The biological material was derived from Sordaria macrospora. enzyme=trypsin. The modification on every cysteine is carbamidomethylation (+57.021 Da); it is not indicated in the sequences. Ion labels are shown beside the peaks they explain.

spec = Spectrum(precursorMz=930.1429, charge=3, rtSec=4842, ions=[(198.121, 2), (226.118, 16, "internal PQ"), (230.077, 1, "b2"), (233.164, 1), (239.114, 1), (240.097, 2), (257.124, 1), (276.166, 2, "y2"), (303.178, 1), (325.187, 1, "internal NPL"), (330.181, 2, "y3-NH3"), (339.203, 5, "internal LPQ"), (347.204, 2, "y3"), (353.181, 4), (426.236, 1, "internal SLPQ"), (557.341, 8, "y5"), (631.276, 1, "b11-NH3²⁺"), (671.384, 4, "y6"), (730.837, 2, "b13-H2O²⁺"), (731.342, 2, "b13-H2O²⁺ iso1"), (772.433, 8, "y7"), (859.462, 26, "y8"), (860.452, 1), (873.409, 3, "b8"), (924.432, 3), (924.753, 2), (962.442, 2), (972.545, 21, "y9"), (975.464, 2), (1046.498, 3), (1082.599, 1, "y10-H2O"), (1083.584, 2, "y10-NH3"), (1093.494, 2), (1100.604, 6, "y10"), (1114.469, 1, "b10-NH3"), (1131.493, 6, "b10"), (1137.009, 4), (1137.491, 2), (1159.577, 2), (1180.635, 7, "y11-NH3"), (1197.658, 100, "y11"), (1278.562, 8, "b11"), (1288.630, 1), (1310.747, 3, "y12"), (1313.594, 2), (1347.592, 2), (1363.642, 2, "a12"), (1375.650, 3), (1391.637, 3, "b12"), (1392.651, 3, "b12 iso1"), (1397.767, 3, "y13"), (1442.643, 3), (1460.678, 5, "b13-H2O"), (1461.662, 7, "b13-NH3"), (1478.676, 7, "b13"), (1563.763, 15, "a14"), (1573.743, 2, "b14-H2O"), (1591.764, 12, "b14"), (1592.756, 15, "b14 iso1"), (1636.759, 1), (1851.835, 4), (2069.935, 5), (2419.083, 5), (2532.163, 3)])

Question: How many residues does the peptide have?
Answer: 25 residues in total.

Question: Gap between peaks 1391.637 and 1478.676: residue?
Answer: The peaks are 87.039 apart, matching serine (S) with residue mass 87.032.

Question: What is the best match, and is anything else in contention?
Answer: DNSGTIEREEFLSLPQISTNPLATR [0.99]

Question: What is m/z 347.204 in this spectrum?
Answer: m/z 347.204, ion y3, the last 3 residues (ATR), charge 1+.

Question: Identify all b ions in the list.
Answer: b2, b8, b10, b11, b12, b13 and b14.